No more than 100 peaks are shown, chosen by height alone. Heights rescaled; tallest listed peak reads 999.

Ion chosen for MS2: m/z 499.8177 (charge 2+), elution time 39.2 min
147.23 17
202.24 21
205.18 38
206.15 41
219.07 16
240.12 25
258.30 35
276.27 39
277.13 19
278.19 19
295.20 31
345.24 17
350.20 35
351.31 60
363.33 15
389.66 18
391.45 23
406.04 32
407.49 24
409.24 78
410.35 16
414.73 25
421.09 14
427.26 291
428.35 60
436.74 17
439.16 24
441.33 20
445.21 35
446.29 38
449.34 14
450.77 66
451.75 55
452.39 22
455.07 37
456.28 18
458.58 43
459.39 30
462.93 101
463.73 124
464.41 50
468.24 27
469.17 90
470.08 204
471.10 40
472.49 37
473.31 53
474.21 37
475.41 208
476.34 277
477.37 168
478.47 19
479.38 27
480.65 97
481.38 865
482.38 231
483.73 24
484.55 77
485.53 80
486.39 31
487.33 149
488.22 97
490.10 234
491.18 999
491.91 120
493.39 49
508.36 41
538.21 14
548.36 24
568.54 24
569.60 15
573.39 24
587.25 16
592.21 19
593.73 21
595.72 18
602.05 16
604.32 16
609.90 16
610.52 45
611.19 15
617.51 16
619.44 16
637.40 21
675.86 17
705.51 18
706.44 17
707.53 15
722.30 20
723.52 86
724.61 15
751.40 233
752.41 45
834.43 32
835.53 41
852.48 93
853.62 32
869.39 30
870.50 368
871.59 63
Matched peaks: y2 at 276.27, b5 at 610.52, b6 at 723.52, b7 at 852.48, b4-H2O at 479.38, b7-H2O at 834.43, b7-NH3 at 835.53, parent-H2O 2+ at 491.18, b6 iso1 at 724.61, b7 iso1 at 853.62
Best candidate: NIRIILEK
Assignment confidence: low, 60%
Observed mass: 997.621 Da

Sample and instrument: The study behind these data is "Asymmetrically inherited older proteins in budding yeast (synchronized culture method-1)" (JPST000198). Species: Saccharomyces cerevisiae. Conditions of this sample: material: daughter cells; treatment: alpha-factor synchronization; time: one cell cycle after G1 release; fraction: fraction 12. Protease: trypsin. Instrument = LTQ Orbitrap. Expect fragment mass errors of up to 0.5 m/z.